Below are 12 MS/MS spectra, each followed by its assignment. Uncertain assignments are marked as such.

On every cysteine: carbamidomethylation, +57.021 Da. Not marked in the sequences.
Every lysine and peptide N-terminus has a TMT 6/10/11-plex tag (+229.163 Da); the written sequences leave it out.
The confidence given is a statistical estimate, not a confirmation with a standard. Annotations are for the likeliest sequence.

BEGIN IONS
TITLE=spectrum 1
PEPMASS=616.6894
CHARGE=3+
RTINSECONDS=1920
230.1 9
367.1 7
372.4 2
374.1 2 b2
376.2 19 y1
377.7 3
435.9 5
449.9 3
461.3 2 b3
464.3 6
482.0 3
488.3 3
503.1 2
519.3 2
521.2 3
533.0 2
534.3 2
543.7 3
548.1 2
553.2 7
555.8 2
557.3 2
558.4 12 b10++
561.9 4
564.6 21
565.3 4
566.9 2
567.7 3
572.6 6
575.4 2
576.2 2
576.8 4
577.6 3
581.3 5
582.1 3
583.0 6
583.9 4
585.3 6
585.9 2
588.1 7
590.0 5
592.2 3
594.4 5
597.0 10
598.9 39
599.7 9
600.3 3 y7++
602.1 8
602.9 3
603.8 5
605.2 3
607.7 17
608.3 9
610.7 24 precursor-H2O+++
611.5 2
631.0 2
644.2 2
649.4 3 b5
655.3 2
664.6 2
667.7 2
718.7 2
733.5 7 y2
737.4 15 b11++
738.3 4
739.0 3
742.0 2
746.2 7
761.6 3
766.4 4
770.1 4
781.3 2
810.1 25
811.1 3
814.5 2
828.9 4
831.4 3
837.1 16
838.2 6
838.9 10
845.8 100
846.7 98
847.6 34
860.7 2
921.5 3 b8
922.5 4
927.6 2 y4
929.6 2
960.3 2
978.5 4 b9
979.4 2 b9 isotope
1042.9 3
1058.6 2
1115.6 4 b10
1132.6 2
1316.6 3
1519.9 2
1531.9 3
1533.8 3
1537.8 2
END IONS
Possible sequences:
#1 GSSTSGSQGHKK | 0.90
Molecular formula: C69[13C]12H137N20[15N]3O25
Calculated mass: 1847.0470 Da
Mass error: -0.3 ppm
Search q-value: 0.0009
Stretches of unproven order: G1-S2, T4-S5, G6-Q8

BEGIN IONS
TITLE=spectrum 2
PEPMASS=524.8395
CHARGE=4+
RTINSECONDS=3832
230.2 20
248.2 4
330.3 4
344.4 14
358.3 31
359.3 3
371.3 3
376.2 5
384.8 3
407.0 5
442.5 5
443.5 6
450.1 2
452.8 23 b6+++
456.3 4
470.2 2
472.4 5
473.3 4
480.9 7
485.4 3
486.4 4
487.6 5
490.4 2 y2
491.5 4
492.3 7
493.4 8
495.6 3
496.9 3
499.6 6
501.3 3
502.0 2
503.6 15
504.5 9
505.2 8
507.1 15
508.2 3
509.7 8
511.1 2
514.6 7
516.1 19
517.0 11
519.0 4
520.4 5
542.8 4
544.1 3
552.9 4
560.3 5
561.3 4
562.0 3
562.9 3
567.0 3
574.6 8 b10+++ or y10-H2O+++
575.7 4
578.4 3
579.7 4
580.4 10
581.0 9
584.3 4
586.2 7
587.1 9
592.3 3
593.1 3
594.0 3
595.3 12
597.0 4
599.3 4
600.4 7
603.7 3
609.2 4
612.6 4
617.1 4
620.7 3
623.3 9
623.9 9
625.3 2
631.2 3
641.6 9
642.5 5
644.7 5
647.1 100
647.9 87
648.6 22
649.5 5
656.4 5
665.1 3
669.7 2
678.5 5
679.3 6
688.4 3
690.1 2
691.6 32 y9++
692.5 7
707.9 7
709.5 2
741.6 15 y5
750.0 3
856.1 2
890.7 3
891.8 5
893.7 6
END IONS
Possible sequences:
#1 QKPVSKPGPNK | 0.99
Molecular formula: C84[13C]16H170N20[15N]4O23
Calculated mass: 2095.3289 Da
Mass error: +0.0 ppm
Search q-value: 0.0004
Stretches of unproven order: Q1-K2, P3-K6, P7-P9, N10-K11

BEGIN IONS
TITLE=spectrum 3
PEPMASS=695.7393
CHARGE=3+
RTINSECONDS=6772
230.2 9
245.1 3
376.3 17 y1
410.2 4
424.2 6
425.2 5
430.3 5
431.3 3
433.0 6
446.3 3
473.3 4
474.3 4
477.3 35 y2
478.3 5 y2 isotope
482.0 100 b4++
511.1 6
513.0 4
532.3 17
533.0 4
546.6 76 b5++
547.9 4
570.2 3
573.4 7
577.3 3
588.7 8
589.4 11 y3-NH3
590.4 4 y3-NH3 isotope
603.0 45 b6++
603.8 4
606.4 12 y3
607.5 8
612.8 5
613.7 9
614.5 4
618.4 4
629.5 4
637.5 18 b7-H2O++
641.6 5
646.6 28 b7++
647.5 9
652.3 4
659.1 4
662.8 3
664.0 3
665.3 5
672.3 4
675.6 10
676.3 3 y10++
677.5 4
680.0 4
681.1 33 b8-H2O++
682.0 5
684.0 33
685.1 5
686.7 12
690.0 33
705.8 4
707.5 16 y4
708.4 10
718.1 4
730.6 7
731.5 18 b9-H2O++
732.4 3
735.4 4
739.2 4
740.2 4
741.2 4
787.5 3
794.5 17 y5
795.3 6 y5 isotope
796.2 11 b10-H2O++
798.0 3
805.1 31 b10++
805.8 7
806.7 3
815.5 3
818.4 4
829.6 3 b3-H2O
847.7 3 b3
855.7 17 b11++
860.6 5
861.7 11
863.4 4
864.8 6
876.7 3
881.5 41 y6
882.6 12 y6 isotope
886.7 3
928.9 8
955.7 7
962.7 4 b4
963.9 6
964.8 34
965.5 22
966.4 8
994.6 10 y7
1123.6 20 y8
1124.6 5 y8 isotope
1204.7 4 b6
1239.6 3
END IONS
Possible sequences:
#1 KFLDEISSTETK | 0.99
Molecular formula: C85[13C]12H160N17[15N]3O29
Calculated mass: 2084.1974 Da
Mass error: -0.6 ppm
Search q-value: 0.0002
Stretches of unproven order: K1-F2

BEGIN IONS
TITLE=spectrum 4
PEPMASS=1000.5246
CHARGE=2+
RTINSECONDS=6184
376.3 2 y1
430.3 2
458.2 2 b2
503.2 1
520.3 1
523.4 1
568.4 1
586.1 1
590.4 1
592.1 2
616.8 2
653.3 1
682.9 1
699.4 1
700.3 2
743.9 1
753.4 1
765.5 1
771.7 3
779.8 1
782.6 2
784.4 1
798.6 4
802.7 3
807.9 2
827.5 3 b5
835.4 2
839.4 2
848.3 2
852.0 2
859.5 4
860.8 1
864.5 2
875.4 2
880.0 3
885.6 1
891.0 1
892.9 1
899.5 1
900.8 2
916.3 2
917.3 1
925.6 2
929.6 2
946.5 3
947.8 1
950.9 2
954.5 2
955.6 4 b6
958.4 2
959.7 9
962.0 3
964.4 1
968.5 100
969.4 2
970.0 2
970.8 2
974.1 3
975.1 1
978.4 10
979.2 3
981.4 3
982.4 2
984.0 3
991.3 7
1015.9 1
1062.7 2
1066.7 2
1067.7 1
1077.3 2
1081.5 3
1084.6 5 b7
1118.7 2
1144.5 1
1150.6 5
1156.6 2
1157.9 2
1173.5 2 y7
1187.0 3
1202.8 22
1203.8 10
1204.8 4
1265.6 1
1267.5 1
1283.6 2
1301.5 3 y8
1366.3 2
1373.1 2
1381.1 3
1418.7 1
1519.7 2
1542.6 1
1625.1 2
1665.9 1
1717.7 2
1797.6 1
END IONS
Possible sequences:
#1 VEQLQQEYTEM(ox)K | 0.90
Molecular formula: C81[13C]8H144N18[15N]2O29S
Calculated mass: 1999.0338 Da
Mass error: +0.4 ppm
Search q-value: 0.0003
Stretches of unproven order: V1-E2, Q3-L4, Y8-M11

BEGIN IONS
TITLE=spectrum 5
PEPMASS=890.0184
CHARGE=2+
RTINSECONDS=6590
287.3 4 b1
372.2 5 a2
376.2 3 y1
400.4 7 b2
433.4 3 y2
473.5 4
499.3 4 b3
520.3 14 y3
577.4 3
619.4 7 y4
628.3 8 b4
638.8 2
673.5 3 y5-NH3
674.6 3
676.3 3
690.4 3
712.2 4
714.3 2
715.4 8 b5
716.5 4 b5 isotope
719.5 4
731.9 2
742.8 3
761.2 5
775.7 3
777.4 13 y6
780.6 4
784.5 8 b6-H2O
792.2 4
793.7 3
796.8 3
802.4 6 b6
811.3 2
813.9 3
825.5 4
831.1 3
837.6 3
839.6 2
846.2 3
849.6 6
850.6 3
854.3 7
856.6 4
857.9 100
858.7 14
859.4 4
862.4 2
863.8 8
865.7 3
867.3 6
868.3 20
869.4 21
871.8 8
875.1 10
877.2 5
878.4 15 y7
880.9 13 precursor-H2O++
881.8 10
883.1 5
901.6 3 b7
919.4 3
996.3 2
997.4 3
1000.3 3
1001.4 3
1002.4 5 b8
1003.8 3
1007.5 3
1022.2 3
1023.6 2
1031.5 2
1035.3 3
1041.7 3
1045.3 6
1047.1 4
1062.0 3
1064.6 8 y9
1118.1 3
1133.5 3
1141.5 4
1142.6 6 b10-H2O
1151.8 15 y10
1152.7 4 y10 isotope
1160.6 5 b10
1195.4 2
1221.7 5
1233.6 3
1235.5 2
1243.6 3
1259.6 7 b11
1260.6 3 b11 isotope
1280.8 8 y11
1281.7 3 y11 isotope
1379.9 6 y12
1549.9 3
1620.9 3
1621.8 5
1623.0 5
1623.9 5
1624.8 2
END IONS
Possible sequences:
#1 GIVESSVTSAVSGK | 0.99
Molecular formula: C71[13C]8H137N17[15N]2O26
Calculated mass: 1778.0191 Da
Mass error: +1.8 ppm
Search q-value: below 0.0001
Stretches of unproven order: S9-A10

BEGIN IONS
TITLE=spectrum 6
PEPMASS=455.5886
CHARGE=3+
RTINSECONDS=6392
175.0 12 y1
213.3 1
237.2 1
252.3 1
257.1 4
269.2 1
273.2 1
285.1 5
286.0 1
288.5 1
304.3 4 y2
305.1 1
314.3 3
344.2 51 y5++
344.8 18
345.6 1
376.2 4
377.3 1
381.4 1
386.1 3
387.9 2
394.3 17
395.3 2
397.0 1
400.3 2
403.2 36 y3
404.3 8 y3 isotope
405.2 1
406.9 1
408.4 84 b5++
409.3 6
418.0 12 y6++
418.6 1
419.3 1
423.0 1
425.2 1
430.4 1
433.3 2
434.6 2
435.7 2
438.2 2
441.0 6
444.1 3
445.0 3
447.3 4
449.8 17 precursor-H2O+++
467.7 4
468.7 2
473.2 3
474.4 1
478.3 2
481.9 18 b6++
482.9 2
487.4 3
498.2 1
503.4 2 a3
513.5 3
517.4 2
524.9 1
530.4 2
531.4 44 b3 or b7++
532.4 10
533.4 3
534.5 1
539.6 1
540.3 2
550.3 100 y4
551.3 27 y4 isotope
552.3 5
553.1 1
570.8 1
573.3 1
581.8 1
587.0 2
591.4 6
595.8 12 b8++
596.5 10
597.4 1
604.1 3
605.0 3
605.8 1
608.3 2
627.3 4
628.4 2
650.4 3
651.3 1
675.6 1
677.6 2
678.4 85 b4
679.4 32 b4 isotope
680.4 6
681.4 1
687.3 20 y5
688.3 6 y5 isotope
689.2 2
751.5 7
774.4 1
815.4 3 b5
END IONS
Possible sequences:
#1 STLFHFVER | 0.99
Molecular formula: C61[13C]4H98N15[15N]O16
Calculated mass: 1363.7451 Da
Mass error: -0.8 ppm
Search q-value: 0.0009
Stretches of unproven order: S1-L3

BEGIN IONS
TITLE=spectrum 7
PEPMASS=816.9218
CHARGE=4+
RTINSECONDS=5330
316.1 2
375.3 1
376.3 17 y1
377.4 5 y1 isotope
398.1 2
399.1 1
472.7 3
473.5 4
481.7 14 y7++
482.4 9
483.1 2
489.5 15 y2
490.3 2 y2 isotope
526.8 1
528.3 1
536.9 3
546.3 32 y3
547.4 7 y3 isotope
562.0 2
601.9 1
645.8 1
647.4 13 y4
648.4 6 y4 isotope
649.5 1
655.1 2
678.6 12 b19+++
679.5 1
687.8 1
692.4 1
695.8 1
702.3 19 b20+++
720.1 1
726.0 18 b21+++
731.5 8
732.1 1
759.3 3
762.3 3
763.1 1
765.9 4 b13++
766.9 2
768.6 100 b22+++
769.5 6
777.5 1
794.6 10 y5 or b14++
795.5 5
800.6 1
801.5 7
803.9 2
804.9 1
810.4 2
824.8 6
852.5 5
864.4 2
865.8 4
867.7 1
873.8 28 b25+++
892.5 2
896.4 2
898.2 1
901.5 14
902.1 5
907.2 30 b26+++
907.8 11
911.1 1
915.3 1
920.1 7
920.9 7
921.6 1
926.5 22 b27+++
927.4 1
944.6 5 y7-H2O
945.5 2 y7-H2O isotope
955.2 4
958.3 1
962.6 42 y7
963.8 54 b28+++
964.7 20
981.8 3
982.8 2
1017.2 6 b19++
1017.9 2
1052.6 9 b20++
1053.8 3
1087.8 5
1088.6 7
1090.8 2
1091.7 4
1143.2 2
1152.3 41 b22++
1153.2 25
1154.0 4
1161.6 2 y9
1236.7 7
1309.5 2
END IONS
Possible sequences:
#1 RVVHASGDASYSAGDSGDAAAQPAFTGIK | 0.99
Molecular formula: C135[13C]8H224N38[15N]2O47
Calculated mass: 3263.6577 Da
Mass error: +0.1 ppm
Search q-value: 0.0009
Stretches of unproven order: R1-A13, G14-A19, P23-F25

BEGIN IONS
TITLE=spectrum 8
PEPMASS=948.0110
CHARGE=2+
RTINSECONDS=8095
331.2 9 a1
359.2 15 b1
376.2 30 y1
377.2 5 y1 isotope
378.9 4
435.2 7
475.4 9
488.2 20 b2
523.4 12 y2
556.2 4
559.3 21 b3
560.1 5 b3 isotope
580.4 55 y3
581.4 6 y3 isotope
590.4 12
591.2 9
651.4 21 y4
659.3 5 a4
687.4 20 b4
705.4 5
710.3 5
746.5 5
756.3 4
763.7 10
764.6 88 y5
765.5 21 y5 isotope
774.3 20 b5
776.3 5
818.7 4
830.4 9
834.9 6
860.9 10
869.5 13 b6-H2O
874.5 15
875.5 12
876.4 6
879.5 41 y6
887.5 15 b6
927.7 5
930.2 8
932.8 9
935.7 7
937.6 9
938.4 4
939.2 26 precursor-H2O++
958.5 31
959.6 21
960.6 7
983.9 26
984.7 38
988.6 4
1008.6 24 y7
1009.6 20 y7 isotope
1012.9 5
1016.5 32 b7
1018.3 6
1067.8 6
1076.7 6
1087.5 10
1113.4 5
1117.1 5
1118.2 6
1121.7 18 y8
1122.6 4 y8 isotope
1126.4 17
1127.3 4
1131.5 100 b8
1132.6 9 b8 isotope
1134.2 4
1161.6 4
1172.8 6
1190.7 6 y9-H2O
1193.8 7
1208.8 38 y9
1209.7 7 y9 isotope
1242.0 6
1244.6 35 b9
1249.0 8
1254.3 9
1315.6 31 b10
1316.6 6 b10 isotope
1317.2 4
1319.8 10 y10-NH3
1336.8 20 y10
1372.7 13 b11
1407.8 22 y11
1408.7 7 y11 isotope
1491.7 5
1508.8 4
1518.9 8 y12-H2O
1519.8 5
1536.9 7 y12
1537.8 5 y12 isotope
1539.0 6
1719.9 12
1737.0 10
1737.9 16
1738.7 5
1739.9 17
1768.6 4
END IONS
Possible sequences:
#1 EEAQSLEDLAGFK | 0.99
Molecular formula: C78[13C]8H137N17[15N]2O28
Calculated mass: 1894.0090 Da
Mass error: -0.8 ppm
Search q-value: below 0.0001
Stretches of unproven order: none

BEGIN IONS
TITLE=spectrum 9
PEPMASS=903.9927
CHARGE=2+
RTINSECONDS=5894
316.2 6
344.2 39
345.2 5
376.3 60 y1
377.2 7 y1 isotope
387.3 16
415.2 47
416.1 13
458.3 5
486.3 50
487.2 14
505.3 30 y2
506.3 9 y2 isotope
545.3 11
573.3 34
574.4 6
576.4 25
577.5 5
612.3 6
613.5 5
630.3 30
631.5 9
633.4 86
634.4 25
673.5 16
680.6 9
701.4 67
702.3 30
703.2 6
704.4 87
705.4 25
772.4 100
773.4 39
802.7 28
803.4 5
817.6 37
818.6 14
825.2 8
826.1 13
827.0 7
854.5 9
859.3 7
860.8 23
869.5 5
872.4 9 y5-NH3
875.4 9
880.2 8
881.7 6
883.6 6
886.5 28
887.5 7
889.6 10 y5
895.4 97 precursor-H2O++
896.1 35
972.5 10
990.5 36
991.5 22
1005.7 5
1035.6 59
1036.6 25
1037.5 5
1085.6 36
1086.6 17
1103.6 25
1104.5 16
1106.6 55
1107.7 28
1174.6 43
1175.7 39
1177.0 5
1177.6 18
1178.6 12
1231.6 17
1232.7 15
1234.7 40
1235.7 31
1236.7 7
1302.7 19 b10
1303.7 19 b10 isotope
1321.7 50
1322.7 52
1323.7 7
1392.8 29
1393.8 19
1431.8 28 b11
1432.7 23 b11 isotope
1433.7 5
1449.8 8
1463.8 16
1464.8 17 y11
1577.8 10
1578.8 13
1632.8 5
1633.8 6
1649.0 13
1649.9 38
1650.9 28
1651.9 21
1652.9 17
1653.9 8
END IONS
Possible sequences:
#1 LCAGASEDIREK | 0.80
#2 WVWAPSFPACK | 0.05

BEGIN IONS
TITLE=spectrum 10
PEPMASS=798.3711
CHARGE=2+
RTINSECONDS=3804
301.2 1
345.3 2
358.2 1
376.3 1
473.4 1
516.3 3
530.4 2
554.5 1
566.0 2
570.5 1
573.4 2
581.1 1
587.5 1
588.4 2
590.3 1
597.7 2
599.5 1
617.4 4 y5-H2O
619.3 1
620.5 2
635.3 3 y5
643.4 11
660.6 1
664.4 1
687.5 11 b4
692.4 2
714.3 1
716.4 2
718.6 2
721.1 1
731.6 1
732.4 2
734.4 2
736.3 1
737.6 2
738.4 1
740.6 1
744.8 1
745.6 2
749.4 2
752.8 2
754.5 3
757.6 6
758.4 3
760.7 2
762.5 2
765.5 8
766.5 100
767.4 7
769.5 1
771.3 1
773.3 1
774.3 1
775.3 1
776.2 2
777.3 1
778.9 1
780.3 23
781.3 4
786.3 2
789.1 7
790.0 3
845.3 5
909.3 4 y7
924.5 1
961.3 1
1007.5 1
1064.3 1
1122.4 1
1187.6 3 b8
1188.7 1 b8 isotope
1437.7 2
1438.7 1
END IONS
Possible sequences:
#1 TQLDNCPESM(ox)R | 0.90
Molecular formula: C60[13C]4H107N18[15N]O24S2
Calculated mass: 1594.7282 Da
Mass error: -0.4 ppm
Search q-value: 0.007
Stretches of unproven order: T1-D4, N5-C6, P7-E8, S9-R11

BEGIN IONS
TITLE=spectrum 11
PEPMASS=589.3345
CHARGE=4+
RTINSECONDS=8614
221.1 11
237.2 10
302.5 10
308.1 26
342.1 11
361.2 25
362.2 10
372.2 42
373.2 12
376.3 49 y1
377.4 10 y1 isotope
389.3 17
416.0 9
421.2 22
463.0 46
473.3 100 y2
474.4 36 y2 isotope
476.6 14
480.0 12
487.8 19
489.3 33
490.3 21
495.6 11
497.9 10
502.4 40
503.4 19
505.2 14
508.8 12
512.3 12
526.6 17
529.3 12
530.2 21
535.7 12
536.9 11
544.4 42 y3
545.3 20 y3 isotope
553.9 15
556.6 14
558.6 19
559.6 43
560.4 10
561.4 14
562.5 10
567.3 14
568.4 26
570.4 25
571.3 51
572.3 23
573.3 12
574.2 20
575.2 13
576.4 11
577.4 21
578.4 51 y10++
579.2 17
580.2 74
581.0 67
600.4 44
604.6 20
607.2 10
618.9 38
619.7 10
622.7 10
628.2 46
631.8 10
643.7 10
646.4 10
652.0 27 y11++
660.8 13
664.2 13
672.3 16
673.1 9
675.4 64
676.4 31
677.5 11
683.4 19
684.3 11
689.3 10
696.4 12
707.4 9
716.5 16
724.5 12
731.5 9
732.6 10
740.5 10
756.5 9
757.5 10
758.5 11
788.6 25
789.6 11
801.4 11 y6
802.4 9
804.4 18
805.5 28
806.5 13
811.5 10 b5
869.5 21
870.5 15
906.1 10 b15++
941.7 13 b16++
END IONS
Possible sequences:
#1 DYGVFIQFPSGLSGLAPK | 0.99
Molecular formula: C106[13C]8H174N22[15N]2O29
Calculated mass: 2353.3088 Da
Mass error: +0.1 ppm
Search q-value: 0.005
Stretches of unproven order: D1-F5, I6-Q7, P9-L12, S13-L15

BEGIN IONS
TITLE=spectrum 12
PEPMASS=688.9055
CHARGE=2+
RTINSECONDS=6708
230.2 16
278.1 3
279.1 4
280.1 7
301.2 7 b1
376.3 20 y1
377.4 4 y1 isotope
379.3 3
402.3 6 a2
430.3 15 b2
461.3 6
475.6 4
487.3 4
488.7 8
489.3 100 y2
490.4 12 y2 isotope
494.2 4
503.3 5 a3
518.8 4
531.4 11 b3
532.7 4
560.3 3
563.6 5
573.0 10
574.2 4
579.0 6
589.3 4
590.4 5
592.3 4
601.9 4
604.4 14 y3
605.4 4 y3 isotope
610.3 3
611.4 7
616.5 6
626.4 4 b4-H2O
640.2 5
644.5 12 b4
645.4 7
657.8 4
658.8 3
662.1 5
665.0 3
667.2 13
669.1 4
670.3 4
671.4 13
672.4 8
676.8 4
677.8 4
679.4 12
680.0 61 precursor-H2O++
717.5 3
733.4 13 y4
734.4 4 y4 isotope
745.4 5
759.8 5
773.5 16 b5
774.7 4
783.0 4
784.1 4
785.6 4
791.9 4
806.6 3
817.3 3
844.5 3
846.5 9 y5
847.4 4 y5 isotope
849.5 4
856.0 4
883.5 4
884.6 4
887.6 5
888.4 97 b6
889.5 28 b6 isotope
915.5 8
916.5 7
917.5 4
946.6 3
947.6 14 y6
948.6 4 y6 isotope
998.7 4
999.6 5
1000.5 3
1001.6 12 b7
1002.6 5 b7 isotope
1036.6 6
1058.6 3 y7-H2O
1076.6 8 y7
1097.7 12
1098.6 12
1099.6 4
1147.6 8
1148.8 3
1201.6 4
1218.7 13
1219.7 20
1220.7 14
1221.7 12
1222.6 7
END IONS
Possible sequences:
#1 AETLEDLK | 0.99
Molecular formula: C55[13C]8H107N11[15N]2O20
Calculated mass: 1375.7964 Da
Mass error: +0.0 ppm
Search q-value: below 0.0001
Stretches of unproven order: none

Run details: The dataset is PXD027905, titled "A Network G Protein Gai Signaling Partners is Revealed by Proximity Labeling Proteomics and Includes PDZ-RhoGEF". Sample from Homo sapiens. The study used BioID2 proximity labeling in intact cells to find proteins that selectively interact with the GTP-bound (active) form of Gαi1. Biotinylated proteins from cells expressing BioID2-tagged Gαi1 constructs, including a constitutively active mutant, were compared by TMT 10-plex quantitative proteomics. All conditions are multiplexed in one pooled, fractionated sample. The proteins underwent trypsin digestion. The measurements used Orbitrap Fusion as the mass spectrometer and CID for fragmentation. Fragment tolerance: 0.5 m/z.